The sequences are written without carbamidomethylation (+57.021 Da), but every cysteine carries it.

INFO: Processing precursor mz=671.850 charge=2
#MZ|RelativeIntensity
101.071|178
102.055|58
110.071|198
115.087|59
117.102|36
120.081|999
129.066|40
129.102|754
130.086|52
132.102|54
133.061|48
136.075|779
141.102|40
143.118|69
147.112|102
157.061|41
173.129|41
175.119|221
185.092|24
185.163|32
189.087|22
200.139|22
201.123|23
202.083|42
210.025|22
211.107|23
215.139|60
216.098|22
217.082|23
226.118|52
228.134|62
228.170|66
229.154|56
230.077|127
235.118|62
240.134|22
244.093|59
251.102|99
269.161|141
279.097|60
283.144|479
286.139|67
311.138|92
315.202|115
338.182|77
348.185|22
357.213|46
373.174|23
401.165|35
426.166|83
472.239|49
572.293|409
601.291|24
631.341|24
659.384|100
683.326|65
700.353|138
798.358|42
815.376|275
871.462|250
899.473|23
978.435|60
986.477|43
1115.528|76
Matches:
- VKEDPDGVISQR | 90%
PTMs: none
Molecular formula: C56H95N17O21
Intensity explained: 14%
Cleavages seen: 5 of 11
Protein match: Heterogeneous nuclear ribonucleoprotein M (hnrnpm, F1R2E0)
Labelled peaks: 101.071 -> Imm-Q, 102.055 -> Imm-E, 175.119 -> y1, 228.170 -> b2, 357.213 -> b3, 472.239 -> b4, 659.384 -> y6, 871.462 -> y8, 1115.528 -> y10

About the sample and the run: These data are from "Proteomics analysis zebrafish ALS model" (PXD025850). Derived from Danio rerio. Sample details: material: whole larvae; time: 6 days post fertilization. Cleavage enzyme: trypsin. Source instrument: Q Exactive.